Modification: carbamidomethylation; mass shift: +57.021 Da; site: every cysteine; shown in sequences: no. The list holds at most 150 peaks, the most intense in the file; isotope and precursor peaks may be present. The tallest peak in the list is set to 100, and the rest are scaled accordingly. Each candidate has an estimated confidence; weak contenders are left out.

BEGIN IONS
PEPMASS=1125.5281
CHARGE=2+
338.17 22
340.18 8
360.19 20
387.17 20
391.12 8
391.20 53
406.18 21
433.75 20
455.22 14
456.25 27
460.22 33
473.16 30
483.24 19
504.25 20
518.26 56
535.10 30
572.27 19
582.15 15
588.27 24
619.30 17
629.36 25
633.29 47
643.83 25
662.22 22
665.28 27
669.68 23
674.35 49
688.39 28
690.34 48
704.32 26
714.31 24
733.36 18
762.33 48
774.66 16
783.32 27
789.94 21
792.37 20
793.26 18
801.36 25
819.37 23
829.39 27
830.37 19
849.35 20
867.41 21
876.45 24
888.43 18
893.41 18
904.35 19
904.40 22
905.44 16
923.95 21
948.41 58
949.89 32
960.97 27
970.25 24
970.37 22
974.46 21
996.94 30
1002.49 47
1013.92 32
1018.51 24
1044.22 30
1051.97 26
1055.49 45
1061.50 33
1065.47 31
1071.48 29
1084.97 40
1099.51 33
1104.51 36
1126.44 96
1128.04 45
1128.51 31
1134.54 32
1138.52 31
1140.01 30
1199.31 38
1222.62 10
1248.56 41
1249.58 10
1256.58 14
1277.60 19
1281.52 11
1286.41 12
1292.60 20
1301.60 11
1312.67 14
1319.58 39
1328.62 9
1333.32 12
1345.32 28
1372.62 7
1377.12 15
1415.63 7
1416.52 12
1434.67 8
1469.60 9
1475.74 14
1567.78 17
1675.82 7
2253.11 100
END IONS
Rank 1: VMSSIGNELANSVWEEGSQGR
Conf.: probable, 90%
PTMs: none
Monoisotopic mass: 2249.0383 Da
Precursor mass error: +1.5 ppm
Share of listed intensity explained: 15%
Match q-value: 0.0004
Protein's organism: Mus musculus
Order taken from the database: V1-I5, G6-L9, N11-V13, G17-S18, Q19-R21
Fragment matches:
- y3, 360.19
- y5, 504.25
- y6, 633.29
- y7, 762.33
- y8, 948.41
- y11, 1248.56
- y12, 1319.58
- b5, 518.26
- b10, 1002.49
- y13-NH3, 1415.63
- b4-H2O, 387.17

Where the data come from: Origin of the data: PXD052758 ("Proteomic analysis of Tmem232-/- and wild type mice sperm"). In terms of species, the sample is from Mus musculus. Proteins were subjected to digestion with trypsin. Measured on timsTOF Pro. Multiply charged fragments may be listed at their singly charged m/z, since the data were charge-deconvoluted.